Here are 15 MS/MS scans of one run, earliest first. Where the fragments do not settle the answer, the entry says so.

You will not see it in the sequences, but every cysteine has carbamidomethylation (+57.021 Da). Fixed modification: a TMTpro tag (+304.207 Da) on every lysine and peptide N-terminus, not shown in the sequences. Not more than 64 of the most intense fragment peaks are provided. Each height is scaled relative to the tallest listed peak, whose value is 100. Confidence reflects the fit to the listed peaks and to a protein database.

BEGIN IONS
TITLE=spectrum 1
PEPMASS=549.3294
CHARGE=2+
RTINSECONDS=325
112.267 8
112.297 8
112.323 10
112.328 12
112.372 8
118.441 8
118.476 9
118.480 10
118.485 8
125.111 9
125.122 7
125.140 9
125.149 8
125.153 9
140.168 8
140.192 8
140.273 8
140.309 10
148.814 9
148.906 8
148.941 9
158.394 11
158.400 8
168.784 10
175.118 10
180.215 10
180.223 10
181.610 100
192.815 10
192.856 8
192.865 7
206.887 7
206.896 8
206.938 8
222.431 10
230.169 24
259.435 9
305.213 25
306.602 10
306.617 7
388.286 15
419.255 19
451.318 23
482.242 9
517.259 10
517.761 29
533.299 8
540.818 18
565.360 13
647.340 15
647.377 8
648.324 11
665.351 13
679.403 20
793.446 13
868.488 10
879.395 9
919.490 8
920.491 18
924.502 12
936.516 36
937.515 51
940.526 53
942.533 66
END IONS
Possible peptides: unassigned

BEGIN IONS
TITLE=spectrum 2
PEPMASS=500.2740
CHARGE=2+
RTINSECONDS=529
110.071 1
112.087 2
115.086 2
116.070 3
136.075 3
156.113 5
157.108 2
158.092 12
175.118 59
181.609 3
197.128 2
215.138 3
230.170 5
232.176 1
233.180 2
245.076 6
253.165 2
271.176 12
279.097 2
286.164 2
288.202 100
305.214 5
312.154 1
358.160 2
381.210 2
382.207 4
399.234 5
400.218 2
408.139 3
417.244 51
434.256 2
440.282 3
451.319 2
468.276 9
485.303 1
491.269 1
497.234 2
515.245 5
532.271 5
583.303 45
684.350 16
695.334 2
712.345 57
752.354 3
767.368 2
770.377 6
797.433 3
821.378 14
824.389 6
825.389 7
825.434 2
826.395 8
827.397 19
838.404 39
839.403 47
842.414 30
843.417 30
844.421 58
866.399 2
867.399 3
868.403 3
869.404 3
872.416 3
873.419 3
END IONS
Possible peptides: unassigned

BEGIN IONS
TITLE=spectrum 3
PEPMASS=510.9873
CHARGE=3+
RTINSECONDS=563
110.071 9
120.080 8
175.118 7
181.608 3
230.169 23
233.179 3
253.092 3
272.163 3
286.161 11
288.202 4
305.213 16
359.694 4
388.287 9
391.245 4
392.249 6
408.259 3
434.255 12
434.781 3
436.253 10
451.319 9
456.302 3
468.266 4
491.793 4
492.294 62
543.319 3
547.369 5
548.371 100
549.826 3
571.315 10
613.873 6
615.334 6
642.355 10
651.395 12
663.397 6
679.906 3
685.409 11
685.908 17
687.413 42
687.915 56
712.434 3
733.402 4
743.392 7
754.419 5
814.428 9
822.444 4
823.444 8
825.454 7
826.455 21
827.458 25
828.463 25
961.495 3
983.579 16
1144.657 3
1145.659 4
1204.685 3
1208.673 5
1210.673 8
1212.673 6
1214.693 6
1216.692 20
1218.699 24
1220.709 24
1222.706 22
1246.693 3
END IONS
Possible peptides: no reliable match

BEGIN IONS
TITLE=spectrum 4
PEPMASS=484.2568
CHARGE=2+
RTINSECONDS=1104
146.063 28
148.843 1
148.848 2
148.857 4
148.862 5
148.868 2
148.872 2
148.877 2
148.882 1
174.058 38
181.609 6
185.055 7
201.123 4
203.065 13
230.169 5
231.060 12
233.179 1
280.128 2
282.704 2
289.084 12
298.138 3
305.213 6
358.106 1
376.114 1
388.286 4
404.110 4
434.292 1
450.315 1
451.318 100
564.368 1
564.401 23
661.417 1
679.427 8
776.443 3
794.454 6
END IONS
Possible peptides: no confident match

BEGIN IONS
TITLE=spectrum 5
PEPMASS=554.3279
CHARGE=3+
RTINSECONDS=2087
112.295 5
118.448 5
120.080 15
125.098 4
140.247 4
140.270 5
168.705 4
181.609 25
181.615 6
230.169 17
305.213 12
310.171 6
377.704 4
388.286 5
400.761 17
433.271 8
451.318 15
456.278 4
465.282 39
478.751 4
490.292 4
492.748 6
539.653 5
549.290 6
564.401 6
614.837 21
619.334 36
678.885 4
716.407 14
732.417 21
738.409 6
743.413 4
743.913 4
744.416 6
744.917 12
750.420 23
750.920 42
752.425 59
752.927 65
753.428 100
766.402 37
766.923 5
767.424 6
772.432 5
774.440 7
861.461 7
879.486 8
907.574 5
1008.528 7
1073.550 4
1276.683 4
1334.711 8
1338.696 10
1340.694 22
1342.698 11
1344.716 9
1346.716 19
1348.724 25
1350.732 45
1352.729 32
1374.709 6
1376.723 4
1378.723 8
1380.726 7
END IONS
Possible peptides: unidentified

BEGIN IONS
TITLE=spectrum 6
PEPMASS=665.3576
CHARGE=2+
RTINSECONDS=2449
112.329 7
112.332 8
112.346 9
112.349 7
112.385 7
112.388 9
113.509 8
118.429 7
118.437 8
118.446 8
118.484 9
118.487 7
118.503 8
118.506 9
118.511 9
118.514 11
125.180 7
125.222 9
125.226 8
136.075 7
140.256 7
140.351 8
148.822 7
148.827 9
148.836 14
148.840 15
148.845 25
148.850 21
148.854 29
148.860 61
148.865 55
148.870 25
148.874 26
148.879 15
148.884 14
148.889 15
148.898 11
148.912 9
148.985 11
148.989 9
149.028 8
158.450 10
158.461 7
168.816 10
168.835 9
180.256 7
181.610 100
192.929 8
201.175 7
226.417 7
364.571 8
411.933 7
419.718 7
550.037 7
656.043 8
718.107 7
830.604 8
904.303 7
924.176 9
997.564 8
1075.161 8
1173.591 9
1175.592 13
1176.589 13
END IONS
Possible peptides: no reliable match

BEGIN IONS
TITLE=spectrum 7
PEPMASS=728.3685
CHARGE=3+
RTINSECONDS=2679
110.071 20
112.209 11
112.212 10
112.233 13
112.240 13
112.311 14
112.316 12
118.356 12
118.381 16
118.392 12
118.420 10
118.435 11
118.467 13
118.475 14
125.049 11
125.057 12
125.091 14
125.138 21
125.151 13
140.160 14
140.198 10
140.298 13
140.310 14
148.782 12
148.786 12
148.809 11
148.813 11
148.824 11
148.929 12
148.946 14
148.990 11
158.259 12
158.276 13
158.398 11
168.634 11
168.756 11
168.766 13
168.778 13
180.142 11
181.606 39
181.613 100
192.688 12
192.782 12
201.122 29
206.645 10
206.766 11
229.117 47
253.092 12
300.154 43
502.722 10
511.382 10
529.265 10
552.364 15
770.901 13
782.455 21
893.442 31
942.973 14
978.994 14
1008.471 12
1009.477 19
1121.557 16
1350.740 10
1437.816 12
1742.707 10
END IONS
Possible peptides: not identified

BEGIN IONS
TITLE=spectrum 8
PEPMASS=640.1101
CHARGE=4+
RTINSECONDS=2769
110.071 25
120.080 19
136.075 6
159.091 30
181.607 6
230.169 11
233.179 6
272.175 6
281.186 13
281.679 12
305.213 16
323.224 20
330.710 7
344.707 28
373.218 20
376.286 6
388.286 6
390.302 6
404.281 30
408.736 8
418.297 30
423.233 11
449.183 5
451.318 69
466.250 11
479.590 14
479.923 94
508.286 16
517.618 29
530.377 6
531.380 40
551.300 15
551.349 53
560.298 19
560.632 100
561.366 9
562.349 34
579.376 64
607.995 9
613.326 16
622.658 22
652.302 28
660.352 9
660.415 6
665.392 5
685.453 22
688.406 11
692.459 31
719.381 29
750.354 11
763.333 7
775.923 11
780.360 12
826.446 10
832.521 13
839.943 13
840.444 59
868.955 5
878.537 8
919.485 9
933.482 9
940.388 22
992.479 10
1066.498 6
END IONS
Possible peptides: unidentified

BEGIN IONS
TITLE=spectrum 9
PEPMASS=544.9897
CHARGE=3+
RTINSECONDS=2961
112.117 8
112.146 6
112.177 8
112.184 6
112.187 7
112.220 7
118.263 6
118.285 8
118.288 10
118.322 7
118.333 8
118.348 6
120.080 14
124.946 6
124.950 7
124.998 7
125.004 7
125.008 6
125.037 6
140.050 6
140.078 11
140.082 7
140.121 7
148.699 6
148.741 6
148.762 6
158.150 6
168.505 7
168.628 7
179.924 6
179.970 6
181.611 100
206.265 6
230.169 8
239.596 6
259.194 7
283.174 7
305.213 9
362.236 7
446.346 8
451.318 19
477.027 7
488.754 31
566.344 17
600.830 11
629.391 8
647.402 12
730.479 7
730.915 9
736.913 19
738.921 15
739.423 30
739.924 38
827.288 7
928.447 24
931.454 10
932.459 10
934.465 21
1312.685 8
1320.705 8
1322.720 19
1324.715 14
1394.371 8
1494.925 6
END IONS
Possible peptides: no confident match

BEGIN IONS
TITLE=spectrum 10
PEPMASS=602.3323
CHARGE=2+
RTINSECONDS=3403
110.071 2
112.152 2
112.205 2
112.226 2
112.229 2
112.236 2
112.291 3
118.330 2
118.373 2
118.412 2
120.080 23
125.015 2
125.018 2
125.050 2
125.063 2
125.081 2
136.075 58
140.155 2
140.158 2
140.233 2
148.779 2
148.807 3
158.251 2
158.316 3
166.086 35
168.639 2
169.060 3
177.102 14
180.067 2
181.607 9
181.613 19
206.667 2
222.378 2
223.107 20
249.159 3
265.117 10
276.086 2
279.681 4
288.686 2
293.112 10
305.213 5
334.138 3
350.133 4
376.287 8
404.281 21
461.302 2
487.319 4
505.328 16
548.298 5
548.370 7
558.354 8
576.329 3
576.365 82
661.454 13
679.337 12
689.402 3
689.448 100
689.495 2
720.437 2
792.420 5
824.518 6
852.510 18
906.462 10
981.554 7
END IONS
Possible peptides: not identified

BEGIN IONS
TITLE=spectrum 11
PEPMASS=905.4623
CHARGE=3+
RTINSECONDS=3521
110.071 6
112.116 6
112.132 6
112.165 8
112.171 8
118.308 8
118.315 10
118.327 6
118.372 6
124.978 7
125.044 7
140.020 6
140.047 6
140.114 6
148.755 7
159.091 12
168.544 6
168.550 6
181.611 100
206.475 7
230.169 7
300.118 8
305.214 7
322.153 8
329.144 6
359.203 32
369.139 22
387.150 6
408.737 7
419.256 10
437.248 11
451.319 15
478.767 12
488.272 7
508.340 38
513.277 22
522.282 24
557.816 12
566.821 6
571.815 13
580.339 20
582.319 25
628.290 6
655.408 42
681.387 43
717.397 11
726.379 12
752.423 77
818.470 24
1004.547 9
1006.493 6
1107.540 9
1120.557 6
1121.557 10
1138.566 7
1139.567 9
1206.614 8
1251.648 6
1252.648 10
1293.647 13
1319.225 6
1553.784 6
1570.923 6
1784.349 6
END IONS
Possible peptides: no confident match

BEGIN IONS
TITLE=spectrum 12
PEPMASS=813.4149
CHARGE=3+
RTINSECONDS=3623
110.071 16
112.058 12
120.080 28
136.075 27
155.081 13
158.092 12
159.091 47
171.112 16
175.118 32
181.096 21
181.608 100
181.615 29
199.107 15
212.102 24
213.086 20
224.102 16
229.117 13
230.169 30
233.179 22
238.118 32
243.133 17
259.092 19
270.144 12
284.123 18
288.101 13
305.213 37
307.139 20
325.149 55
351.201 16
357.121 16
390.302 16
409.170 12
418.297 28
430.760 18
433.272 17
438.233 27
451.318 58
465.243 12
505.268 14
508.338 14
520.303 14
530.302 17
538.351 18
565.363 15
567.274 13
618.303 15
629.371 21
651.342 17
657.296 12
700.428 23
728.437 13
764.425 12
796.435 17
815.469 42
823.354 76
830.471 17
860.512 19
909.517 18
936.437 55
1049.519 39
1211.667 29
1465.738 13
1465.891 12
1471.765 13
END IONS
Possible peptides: no reliable match

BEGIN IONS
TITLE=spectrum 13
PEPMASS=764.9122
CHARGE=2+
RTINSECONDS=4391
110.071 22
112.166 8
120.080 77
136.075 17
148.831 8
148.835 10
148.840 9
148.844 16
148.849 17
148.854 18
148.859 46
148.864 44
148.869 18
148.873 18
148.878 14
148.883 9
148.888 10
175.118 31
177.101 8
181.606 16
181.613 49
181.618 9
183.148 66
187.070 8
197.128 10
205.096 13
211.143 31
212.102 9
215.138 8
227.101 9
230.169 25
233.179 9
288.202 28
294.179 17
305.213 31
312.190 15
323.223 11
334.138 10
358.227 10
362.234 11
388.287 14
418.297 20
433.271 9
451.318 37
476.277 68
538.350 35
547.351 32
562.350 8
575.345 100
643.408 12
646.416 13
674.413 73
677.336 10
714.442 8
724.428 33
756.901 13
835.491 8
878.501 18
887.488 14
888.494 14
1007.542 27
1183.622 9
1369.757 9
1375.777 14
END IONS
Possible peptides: no confident match

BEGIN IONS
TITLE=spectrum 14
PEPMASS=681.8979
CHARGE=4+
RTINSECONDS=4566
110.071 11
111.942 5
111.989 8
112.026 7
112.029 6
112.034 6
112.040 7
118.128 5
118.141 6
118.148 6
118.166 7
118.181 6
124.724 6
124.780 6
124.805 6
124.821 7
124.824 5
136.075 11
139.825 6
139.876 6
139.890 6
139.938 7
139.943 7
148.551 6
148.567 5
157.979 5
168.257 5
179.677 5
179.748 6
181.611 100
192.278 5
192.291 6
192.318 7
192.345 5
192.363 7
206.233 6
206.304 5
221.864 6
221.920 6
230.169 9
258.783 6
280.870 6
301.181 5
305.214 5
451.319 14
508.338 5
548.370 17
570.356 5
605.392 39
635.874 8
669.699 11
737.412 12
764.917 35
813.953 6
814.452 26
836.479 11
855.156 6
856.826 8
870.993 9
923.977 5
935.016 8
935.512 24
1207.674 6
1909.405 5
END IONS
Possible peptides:
1) GKPTFMEEVLEHLPGK (probable)
Molecular formula: C106[13C]21H205N23[15N]6O33S; Matched intensity: 30%; Backbone bonds with an ion: 10 of 15; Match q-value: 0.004; Taxon: Homo sapiens
Assignments: 110.071 = imm. H; 305.214 = tag ion; 451.319 = y1; 508.338 = y2; 570.356 = b5++; 605.392 = y3; 635.874 = b6++; 669.699 = b12+++; 764.917 = b8++; 814.452 = b9++; 870.993 = b10++; 935.512 = b11++

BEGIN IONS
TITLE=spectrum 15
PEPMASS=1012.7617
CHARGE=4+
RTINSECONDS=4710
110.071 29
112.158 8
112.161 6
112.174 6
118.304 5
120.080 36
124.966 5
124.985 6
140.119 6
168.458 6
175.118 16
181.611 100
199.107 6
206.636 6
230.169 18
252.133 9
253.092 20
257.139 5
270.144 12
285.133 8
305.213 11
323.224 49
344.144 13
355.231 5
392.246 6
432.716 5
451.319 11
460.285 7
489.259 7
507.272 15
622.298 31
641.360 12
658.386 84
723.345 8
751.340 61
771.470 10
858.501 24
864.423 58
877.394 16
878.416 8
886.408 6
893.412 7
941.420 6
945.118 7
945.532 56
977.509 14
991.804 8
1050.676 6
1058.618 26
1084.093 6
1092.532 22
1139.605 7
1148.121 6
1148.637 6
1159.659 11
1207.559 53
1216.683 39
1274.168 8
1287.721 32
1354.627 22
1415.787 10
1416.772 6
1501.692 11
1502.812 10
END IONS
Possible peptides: unassigned

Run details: The sample was sourced from Homo sapiens. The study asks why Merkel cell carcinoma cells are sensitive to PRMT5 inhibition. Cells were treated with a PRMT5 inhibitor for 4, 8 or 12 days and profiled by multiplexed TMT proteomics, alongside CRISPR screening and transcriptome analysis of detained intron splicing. Proteins were cut into peptides with trypsin. The instrument was Orbitrap Eclipse, and the fragmentation method was HCD.